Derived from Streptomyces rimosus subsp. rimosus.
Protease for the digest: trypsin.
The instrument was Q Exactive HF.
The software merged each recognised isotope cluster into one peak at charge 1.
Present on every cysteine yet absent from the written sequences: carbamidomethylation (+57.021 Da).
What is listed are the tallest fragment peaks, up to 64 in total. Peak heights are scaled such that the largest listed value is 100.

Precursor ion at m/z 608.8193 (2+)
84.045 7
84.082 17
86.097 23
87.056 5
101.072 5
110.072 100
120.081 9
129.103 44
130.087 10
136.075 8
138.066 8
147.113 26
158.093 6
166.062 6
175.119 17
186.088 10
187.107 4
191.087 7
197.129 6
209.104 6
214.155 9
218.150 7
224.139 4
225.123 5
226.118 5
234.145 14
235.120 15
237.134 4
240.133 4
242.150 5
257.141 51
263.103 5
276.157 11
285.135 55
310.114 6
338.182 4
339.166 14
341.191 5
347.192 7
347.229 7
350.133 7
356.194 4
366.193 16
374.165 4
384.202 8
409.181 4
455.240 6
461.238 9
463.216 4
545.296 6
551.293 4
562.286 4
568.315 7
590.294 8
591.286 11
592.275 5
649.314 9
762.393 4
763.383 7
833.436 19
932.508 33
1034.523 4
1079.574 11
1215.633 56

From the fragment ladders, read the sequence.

With a charge of 2+, the precursor at m/z 608.8193 amounts to 1215.624 Da as a neutral molecule.

For the y series, read from the C-terminus and start from water plus a proton (19.018):
y1 147.113: +128.095 = K
y2 276.157: +129.044 = E
y3 347.192: +71.035 = A
y4 461.238: +114.046 = N
y5 562.286: +101.048 = T
y6 649.314: +87.028 = S
y7 762.393: +113.079 = L/I
y8 833.436: +71.043 = A
y9 932.508: +99.072 = V
y10 1079.574: +147.066 = F
Final y -> MH+: 137.06 = H

The b ladder begins at 1.007 (a proton) and is read from the N-terminus:
b2 285.135: +284.128 = perhaps F + H (order unknown)
b3 384.202: +99.067 = V
b4 455.240: +71.038 = A
b5 568.315: +113.075 = L/I

The match is the peptide HFVALSTNAEK. Its calculated mass is 1215.625 Da. The masses do not tell L from I, so that choice is not read from the ladders.

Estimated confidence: 99%
Matched peaks:
ion	m/z
y_1	147.113
y_2	276.157
y_3	347.192
y_4	461.238
y_5	562.286
y_6	649.314
y_7	762.393
y_8	833.436
y_9	932.508
y_10	1079.574
b_2	285.135
b_3	384.202
b_4	455.240
b_5	568.315
y_1-H2O	129.103
y_1-NH3	130.087
b_3-H2O	366.193
a_2	257.141
int. NA-CO	158.093
int. NA	186.088
int. STNA	374.165
imm. E-H2O	84.045
imm. K-NH3	84.082
imm. L/I	86.097
imm. N	87.056
imm. H	110.072
imm. F	120.081